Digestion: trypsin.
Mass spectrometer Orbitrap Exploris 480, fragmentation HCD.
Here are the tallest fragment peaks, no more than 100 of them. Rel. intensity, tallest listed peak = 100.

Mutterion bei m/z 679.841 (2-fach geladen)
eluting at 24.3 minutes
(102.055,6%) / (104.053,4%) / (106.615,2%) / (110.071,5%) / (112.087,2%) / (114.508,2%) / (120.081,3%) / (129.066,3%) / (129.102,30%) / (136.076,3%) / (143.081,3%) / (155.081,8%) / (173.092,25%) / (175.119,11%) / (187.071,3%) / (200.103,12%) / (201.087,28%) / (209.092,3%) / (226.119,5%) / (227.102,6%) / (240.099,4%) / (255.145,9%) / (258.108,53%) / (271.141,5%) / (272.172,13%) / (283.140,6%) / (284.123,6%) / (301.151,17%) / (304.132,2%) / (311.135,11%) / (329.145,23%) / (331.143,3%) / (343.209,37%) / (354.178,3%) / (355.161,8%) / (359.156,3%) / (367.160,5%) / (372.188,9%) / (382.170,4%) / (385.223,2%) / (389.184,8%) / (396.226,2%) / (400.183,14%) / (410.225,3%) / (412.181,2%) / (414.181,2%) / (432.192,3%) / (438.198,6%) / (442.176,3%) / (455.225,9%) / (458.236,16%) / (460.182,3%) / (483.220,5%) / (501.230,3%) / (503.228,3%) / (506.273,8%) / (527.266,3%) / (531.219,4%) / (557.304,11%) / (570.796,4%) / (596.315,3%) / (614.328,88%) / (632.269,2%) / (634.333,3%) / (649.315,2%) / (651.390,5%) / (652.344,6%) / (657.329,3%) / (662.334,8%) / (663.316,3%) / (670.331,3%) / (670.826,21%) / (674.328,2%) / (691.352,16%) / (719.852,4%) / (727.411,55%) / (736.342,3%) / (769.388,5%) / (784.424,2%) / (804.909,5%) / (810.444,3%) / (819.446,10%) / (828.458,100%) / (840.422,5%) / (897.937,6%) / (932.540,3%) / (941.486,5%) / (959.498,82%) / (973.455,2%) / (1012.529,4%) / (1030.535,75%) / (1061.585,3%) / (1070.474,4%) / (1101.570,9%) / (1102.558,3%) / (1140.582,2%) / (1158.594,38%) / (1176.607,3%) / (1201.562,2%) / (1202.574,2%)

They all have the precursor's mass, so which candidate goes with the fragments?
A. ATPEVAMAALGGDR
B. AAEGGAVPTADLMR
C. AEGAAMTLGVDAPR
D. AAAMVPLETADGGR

C - AEGAAMTLGVDAPR.

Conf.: near certain, 99%
Annotated peaks: 102.055: immonium E, 104.053: immonium M, 112.087: immonium R-NH3, 129.066: internal GA, 143.081: internal AA, 173.092: a2, 175.119: y1, 187.071: internal EG, 200.103: internal GAA, 201.087: b2, 240.099: b3-H2O, 255.145: y2-NH3, 258.108: b3, 272.172: y2, 284.123: internal DAP, 301.151: a4, 304.132: internal AMT, 311.135: b4-H2O, 329.145: b4, 331.143: internal GAAM, 343.209: y3, 372.188: a5, 382.170: b5-H2O, 400.183: b5, 458.236: y4, 503.228: a6, 531.219: b6, 557.304: y5, 570.796: y12-H2O++, 596.315: y6-H2O, 614.328: y6, 632.269: b7, 727.411: y7, 810.444: y8-H2O, 828.458: y8, 941.486: y9-H2O, 959.498: y9, 1012.529: y10-H2O, 1030.535: y10, 1101.570: y11, 1140.582: y12-H2O, 1158.594: y12